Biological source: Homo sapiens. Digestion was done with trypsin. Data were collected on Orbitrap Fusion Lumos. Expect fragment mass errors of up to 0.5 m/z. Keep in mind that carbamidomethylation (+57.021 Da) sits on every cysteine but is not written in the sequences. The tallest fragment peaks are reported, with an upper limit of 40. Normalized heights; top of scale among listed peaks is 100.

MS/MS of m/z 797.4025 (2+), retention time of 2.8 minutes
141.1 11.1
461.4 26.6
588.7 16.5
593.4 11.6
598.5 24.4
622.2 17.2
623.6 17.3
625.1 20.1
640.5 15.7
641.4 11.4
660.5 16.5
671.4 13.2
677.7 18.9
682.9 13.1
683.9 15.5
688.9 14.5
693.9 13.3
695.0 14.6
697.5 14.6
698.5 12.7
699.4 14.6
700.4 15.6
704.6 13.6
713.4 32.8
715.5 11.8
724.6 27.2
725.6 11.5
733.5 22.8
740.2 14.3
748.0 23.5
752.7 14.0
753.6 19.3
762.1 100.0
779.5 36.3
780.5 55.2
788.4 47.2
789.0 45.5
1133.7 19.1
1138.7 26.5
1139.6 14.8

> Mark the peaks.
141.1 is a2 | 461.4 is y4 | 598.5 is y5 | 660.5 is b13++ | 697.5 is y6 | 704.6 is y13-H2O++ | 713.4 is y13++ | 724.6 is b14++ | 762.1 is y14++ | 788.4 is parent-H2O++ | 1133.7 is b11 | 1138.7 is y10 | 1139.6 is y10 isotope

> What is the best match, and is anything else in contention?
  APGTEGQQQVHGEKK - 99%

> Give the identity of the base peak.
At m/z 762.1: y14++, corresponding to the last 14 residues (PGTEGQQQVHGEKK), charge 2+.

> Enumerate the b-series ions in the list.
b11, b13 and b14.